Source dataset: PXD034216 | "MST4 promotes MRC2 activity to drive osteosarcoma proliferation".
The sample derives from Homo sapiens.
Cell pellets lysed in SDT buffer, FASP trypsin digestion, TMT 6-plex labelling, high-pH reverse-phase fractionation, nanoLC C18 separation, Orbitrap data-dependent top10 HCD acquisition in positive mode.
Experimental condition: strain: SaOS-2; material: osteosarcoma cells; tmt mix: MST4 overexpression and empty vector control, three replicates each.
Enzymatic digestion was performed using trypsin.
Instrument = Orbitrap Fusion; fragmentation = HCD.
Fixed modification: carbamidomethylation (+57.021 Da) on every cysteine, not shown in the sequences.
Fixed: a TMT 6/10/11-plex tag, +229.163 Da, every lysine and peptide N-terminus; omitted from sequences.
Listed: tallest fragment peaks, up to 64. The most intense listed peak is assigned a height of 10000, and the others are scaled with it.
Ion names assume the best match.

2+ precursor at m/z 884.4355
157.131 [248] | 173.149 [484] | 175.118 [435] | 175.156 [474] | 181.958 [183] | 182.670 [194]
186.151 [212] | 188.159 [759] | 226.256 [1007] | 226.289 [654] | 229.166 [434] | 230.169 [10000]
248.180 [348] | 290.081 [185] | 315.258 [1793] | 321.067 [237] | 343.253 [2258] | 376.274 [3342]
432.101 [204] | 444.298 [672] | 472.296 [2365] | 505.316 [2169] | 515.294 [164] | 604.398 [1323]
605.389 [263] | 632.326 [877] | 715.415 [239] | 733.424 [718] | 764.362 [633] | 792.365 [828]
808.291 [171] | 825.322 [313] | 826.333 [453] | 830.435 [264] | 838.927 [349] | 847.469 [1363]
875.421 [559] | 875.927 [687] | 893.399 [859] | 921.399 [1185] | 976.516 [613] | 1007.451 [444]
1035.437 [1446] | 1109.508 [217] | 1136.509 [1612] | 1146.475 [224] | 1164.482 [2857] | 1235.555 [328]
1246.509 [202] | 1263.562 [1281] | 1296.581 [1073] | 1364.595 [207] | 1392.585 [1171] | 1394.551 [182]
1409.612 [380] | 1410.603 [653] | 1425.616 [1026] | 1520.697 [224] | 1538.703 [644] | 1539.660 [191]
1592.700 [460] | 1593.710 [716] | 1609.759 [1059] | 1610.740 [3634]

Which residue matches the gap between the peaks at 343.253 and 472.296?
The residue matching the gap of 129.043 is glutamate (E), residue mass 129.043.

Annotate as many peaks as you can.
y1 +K at 376.27 | y2 +E at 505.32 | y4 +EV at 733.42 | y5 +N at 847.47 | y6 +E at 976.52 | y8 +CC at 1296.58 | y9 +E at 1425.62 | b1 +L at 343.25 | b2 +E at 472.30 | b3 +C at 632.33 | b4 +C at 792.37 | b5 +E at 921.40 | b6 +N at 1035.44 | b7 +E at 1164.48 | b8 +V at 1263.56 | b9 +E at 1392.59 | y4-H2O at 715.42 | y5-NH3 at 830.44 | b7-H2O at 1146.48 | b8-NH3 at 1246.51 | a1 at 315.26 | a2 at 444.30 | a4 at 764.36 | a5 at 893.40 | a6 at 1007.45 | a8 at 1235.56 | a9 at 1364.60 | prec-H2O 2+ at 875.42 | prec-NH3 2+ at 875.93 | int EC at 290.08 | int CC at 321.07 | whole tag at 230.17

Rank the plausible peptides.
LECCENEVEK (99%)

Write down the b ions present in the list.
b1, b2, b3, b4, b5, b6, b7, b8 and b9.

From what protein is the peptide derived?
NEDD8 ultimate buster 1 (NUB1, Q9Y5A7), residues 49 to 58.

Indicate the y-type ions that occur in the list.
y1, y2, y4, y5, y6, y8 and y9.